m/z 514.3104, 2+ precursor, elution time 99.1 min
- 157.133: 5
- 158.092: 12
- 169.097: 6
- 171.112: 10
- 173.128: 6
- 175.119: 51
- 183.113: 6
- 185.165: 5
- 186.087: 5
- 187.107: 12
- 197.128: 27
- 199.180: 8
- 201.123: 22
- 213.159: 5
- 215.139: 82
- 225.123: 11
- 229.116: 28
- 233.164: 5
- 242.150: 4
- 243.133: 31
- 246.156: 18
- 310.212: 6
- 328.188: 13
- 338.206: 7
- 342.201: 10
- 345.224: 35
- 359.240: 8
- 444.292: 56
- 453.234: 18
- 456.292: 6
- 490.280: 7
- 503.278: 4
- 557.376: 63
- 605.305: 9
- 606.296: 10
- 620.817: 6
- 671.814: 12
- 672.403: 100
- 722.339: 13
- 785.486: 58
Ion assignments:
y1 +R: 175.119
y2 +A: 246.156
y3 +V: 345.224
y4 +V: 444.292
y5 +L: 557.376
y6 +D: 672.403
y7 +I: 785.486
b2 +EL: 243.133
y1-17: 158.092
y6-17^2+: 328.188
b2-18: 225.123
b3-18: 338.206
b4-18: 453.234
a2: 215.139
internal-VA: 171.112
internal-LV-28: 185.165
internal-ID-28: 201.123
internal-LV: 213.159
internal-ID: 229.116
internal-LID: 342.201
Ranked matches:
- ELIDLVVAR	0.99
Monoisotopic mass: 1026.6073 Da
Error: -1.1 ppm
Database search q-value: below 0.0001
Stretches of unproven order: E1-L2

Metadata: Species listed for the study: Alteromonas macleodii and Ruegeria pomeroyi DSS-3. Recorded for this sample: strain: DSS-3; material: cells; medium: acetate. Cleaved with trypsin. Instrument: Orbitrap Fusion.